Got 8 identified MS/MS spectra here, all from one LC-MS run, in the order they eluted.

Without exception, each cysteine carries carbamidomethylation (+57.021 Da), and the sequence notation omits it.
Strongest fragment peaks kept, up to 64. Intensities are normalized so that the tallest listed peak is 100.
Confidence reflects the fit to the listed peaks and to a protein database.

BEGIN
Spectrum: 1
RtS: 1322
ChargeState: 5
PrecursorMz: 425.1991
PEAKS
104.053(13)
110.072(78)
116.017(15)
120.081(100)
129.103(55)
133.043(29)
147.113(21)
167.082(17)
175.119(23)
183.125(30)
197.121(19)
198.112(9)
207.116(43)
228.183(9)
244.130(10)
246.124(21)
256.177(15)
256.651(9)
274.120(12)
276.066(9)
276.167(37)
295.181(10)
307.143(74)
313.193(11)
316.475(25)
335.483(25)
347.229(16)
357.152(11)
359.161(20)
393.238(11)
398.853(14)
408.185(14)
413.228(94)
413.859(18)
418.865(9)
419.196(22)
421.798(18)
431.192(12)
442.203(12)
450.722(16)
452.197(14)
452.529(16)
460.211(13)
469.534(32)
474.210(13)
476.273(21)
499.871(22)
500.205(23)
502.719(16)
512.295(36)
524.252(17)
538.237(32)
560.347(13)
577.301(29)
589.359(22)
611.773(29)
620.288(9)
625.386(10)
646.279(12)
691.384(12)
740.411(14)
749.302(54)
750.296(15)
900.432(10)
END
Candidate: RVHCCPHGAFCDLVHTR (very strong, 99%)
Chemical formula: C88H136N32O24S3 | Mass error: +1.1 ppm | Bond coverage: 13 of 16 | Residues the ladder does not order: R1-V2, P6-H7
Matched peaks:
110.072,immonium H
120.081,immonium F
133.043,immonium C(cam)
175.119,y1
197.121,b3++
198.112,y3-H2O++
207.116,y3++
228.183,a2
256.177,b2
256.651,y4++
276.066,int CD
276.167,y2
313.193,y5++
316.475,b7+++
335.483,b8+++
357.152,b5++
359.161,b9+++
393.238,b3
408.185,b10+++
413.228,y3
421.798,precursor-NH3^5
450.722,y7++
474.210,b7++
499.871,b12+++
500.205,b12+++ M+1
502.719,b8++
512.295,y4
524.252,y8++
538.237,b9++
611.773,b10++
740.411,y6
749.302,b12++
900.432,y7

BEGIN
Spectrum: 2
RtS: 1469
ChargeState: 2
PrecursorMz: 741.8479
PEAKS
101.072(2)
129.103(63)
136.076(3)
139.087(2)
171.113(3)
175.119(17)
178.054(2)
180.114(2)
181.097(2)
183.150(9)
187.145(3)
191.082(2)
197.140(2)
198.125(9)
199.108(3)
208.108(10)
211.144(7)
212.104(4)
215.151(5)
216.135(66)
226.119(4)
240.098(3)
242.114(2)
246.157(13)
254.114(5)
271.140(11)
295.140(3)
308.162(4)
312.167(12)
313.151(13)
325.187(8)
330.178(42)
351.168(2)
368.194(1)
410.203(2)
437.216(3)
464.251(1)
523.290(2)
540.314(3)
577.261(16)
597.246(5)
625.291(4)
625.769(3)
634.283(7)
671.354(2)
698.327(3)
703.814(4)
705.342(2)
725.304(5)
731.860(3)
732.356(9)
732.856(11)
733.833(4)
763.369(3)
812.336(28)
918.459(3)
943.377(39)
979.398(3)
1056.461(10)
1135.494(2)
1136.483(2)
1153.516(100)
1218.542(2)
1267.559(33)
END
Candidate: SKNPIMSQCFDR (very strong, 99%)
Chemical formula: C61H99N19O20S2 | Mass error: +3.9 ppm | Bond coverage: 10 of 11 | Residues the ladder does not order: F10-D11
Matched peaks:
101.072,immonium Q
175.119,y1
183.150,int PI-CO
198.125,b2-H2O
199.108,b2-NH3
211.144,int PI
212.104,int NP
216.135,b2
312.167,b3-H2O
313.151,b3-NH3
325.187,int NPI
330.178,b3
410.203,b4-NH3
437.216,y3
523.290,b5-NH3
540.314,b5
577.261,y9++
597.246,y4
625.769,y10-NH3++
634.283,y10++
671.354,b6
698.327,y11++
725.304,y5
812.336,y6
943.377,y7
1056.461,y8
1135.494,y9-H2O
1136.483,y9-NH3
1153.516,y9
1267.559,y10

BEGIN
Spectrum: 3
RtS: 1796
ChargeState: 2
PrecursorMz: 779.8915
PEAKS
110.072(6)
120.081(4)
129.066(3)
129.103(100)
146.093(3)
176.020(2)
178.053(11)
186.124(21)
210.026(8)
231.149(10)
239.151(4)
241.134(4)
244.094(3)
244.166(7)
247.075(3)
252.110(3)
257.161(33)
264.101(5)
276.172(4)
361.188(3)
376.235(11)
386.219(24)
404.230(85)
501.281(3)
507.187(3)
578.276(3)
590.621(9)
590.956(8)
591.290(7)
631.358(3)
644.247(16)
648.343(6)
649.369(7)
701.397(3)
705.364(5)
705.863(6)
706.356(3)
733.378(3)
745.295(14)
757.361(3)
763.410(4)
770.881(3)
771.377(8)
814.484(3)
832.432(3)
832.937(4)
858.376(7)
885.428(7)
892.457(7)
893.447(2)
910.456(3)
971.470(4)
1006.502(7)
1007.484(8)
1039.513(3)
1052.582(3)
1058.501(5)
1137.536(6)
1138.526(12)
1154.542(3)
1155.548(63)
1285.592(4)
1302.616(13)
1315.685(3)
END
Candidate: AGKFPSLLTHNENM (very strong, 99%)
Chemical formula: C68H107N19O21S | Mass error: +4.8 ppm | Bond coverage: 11 of 13 | Residues the ladder does not order: A1-G2, N11-E12
Matched peaks:
110.072,immonium H
120.081,immonium F
129.066,b2
186.124,int GK
239.151,b3-H2O
244.094,int NE
247.075,y2-NH3
252.110,int HN
257.161,b3
264.101,y2
276.172,int KF
376.235,a4
386.219,b4-H2O
404.230,b4
501.281,b5
507.187,y4
578.276,y10++
644.247,y5
648.343,b12++
649.369,int PSLLTH
701.397,b7
705.364,b13++
705.863,b13++ M+1
745.295,y6
770.881,precursor-H2O++
771.377,precursor-NH3++
814.484,b8
858.376,y7
971.470,y8
1052.582,b10
1058.501,y9
1137.536,y10-H2O
1138.526,y10-NH3
1155.548,y10
1285.592,y11-NH3
1302.616,y11

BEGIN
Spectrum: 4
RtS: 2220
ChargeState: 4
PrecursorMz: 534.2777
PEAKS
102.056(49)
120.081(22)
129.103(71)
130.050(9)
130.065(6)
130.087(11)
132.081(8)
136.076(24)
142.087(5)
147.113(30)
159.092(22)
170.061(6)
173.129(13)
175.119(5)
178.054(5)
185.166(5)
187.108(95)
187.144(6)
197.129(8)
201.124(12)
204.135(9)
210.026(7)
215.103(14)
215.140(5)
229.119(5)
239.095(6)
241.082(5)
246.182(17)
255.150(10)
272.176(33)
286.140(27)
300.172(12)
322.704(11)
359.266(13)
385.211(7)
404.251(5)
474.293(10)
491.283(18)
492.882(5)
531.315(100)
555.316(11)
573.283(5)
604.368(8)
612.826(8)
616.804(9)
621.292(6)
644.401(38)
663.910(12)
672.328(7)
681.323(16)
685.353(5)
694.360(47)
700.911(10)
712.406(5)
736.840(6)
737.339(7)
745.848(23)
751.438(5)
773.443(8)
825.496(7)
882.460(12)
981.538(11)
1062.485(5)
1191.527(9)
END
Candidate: [Carbamyl]-FTIKDVYDKVDYLSSLGK (strong, 90%)
Chemical formula: C98H152N22O31 | Mass error: -8.3 ppm | Bond coverage: 9 of 17 | Residues the ladder does not order: F1-V6, K9-V10, D11-Y12, S15-L16
Matched peaks:
120.081,immonium F
129.103,y1-H2O
130.087,y1-NH3
136.076,immonium Y
147.113,y1
187.108,y2-NH3
204.135,y2
404.251,y4
491.283,y5
555.316,y10++
604.368,y6
612.826,y11++
685.353,y12-H2O++
694.360,y12++
882.460,y8

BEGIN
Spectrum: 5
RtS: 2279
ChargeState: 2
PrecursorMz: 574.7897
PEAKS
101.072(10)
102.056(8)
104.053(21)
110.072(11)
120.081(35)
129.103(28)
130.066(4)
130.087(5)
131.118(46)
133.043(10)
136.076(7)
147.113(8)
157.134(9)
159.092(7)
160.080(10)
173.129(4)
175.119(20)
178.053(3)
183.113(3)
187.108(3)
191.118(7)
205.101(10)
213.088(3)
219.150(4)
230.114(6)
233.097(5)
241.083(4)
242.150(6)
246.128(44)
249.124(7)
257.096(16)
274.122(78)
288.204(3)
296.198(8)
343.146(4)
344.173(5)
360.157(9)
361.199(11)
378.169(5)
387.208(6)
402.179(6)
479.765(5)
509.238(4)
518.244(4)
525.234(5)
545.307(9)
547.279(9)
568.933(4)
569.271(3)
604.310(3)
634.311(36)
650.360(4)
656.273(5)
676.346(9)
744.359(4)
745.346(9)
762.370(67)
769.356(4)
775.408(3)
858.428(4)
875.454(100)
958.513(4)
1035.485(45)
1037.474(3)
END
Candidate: ICIQSWWR (very strong, 99%)
Chemical formula: C53H77N15O12S | Mass error: +4.5 ppm | Bond coverage: 7 of 7 | Residues the ladder does not order: none
Matched peaks:
101.072,immonium Q
133.043,immonium C(cam)
159.092,immonium W
175.119,y1
242.150,int IQ
246.128,a2
274.122,b2
344.173,y2-NH3
361.199,y2
387.208,b3
402.179,int CIQ
509.238,y7-H2O++
518.244,y7++
547.279,y3
634.311,y4
744.359,y5-H2O
745.346,y5-NH3
762.370,y5
858.428,y6-NH3
875.454,y6
1035.485,y7

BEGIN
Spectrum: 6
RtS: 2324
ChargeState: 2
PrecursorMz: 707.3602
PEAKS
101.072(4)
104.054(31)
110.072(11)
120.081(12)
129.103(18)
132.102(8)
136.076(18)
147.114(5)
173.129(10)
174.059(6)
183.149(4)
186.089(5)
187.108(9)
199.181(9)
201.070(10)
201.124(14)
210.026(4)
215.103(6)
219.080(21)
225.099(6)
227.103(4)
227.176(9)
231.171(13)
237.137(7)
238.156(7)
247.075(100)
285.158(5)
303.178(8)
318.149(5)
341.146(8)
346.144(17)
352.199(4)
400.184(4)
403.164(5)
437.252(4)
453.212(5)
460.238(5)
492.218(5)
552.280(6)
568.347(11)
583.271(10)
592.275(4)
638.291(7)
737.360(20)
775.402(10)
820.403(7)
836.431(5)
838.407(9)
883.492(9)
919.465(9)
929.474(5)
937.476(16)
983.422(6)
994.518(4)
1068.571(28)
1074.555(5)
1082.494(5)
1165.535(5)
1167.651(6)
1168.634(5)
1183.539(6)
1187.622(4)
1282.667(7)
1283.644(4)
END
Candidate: MDVGQDSIHVTVL (very strong, 99%)
Chemical formula: C60H100N16O21S | Mass error: +6.3 ppm | Bond coverage: 10 of 12 | Residues the ladder does not order: D6-I8
Matched peaks:
101.072,immonium Q
104.054,immonium M
110.072,immonium H
132.102,y1
173.129,int SI-CO
186.089,int GQ
187.108,int DV-CO
201.124,int SI
215.103,int DV
219.080,a2
231.171,y2
237.137,int HV
247.075,b2
285.158,int VGQ
318.149,a3
346.144,b3
400.184,int DVGQ
403.164,b4
437.252,int SIHV
453.212,int DSIH
492.218,b9++
568.347,y5
583.271,b11-H2O++
592.275,b11++
883.492,y8
983.422,b9
994.518,y9-NH3
1068.571,y10
1082.494,b10
1165.535,b11-H2O
1183.539,b11
1282.667,y12

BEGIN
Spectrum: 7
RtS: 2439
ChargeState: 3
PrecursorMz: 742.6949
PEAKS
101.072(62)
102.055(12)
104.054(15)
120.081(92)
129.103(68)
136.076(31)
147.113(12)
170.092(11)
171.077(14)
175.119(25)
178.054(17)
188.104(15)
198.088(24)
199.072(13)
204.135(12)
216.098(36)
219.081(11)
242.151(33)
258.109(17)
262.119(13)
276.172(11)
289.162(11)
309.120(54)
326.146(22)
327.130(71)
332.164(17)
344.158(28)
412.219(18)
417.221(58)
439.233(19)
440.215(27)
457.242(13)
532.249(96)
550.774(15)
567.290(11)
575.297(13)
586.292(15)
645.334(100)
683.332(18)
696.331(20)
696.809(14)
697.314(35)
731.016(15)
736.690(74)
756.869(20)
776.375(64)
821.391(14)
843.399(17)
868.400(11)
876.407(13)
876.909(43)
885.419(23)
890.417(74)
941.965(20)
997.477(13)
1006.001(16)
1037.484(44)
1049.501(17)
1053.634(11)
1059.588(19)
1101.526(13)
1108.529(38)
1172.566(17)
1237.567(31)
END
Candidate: QSQIQEFKEAFNMIDQNR (very strong, 99%)
Chemical formula: C95H148N28O32S | Mass error: +4.2 ppm | Bond coverage: 17 of 17 | Residues the ladder does not order: none
Matched peaks:
101.072,a1
102.055,immonium E
104.054,immonium M
120.081,immonium F
175.119,y1
188.104,a2
198.088,b2-H2O
199.072,b2-NH3
216.098,b2
242.151,int QI
258.109,int QE
262.119,int FN
276.172,int FK
289.162,y2
326.146,b3-H2O
327.130,b3-NH3
344.158,b3
417.221,y3
439.233,b4-H2O
440.215,b4-NH3
457.242,b4
532.249,y4
550.774,b9-H2O++
567.290,b5-H2O
586.292,b10-H2O++
645.334,y5
683.332,y11++
696.331,b6-H2O
697.314,b6-NH3
736.690,precursor-H2O+++
756.869,y12++
776.375,y6
821.391,y13++
843.399,b7-H2O
876.407,y14-H2O++
876.909,y14-NH3++
885.419,y14++
890.417,y7
941.965,y15++
997.477,y16-NH3++
1006.001,y16++
1037.484,y8
1049.501,y17++
1101.526,b9-NH3
1108.529,y9
1172.566,b10-NH3
1237.567,y10

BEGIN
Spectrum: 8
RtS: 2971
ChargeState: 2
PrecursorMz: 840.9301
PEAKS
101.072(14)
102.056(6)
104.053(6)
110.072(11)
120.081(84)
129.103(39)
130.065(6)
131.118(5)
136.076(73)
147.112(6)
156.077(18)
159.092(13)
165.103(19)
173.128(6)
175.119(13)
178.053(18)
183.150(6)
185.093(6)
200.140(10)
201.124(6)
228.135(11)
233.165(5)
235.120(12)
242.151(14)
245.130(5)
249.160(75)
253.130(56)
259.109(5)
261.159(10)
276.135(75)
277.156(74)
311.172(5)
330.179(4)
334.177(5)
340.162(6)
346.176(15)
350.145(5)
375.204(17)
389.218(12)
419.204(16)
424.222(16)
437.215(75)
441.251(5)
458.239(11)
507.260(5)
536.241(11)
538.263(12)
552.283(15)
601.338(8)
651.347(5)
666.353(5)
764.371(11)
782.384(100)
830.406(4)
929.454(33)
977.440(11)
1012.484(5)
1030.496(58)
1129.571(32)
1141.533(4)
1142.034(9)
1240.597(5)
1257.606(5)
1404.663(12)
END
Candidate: YLFQVTFPFTPSPH (very strong, 99%)
Chemical formula: C84H113N17O20 | Mass error: +6.5 ppm | Bond coverage: 11 of 13 | Residues the ladder does not order: Y1-L2, P8-F9
Matched peaks:
101.072,immonium Q
110.072,immonium H
120.081,immonium F
136.076,immonium Y
156.077,y1
173.128,int VT-CO
185.093,int PS
200.140,int QV-CO
201.124,int VT
228.135,int QV
233.165,int LF-CO
235.120,y2-H2O
245.130,int FP
249.160,a2
253.130,y2
261.159,int LF
276.135,int FQ
277.156,b2
340.162,y3
346.176,int TFP
375.204,int FQV
389.218,int LFQ
419.204,y4-H2O
424.222,b3
437.215,y4
538.263,y5
552.283,b4
651.347,b5
764.371,y7-H2O
782.384,y7
929.454,y8
1012.484,y9-H2O
1030.496,y9
1129.571,y10
1240.597,y11-NH3

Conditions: The sample was obtained from Homo sapiens. Sample details: strain: HUVEC; material: endothelial cell lysate immunoprecipitate; treatment: VEGF; time: 60 min; method: nanoLC-MS/MS Q Exactive, label-free DDA. The peptide ions were fragmented by HCD.